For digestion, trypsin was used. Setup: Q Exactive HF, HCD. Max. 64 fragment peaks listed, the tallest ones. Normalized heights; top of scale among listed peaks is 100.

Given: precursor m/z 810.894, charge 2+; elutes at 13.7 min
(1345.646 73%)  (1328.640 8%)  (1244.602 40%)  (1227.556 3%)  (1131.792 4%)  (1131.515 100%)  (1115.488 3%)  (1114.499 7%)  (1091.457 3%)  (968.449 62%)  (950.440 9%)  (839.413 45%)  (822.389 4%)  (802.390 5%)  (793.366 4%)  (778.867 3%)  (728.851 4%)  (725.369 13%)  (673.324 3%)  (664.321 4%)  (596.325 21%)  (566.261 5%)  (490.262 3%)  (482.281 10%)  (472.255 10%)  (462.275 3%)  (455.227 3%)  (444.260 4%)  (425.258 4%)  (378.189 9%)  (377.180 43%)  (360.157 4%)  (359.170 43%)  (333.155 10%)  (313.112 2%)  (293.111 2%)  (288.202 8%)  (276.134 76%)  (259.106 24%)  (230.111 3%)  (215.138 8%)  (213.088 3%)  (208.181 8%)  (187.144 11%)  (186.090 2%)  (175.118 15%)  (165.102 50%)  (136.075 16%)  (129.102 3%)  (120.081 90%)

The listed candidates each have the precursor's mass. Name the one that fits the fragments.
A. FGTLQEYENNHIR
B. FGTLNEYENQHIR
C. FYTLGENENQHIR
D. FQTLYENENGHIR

D - FQTLYENENGHIR.

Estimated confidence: 99%
Fragment assignments: 120.081 (Imm-F), 136.075 (Imm-Y), 175.118 (y1+), 187.144 (TL-CO internal), 215.138 (TL internal), 230.111 (QT internal), 259.106 (b2-NH3+), 276.134 (b2+), 288.202 (y2+), 293.111 (YE internal), 359.170 (b3-H2O+), 360.157 (b3-NH3+), 377.180 (b3+), 425.258 (y3+), 472.255 (b4-H2O+), 482.281 (y4+), 490.262 (b4+), 566.261 (y9++), 596.325 (y5+), 664.321 (y11-H2O++), 673.324 (y11++), 725.369 (y6+), 728.851 (y12-NH3++), 822.389 (y7-NH3+), 839.413 (y7+), 950.440 (y8-H2O+), 968.449 (y8+), 1114.499 (y9-NH3+), 1131.515 (y9+), 1227.556 (y10-NH3+), 1244.602 (y10+), 1345.646 (y11+)